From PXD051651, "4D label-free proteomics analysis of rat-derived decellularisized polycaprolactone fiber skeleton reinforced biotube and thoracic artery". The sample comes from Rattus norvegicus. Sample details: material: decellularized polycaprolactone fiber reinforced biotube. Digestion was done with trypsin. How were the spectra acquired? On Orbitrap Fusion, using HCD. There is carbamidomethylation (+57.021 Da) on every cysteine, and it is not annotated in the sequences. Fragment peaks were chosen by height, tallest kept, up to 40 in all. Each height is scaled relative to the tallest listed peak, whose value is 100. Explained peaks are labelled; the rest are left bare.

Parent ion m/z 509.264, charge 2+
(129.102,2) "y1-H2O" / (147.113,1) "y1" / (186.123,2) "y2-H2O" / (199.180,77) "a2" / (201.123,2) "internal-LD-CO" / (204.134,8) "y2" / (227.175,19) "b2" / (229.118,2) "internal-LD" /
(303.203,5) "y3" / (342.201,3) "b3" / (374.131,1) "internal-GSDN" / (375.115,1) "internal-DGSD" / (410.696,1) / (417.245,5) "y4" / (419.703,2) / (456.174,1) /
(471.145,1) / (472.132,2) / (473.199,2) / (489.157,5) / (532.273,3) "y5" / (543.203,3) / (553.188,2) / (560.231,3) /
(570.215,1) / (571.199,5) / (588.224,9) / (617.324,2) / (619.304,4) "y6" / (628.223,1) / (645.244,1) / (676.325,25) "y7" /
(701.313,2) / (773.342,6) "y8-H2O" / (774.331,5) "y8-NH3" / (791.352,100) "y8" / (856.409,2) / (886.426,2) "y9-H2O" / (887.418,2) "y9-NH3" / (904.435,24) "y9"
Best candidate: LLDGSDNVGK
Assignment confidence: confident
Mods: none
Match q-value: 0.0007
Residues whose order the peaks leave open: none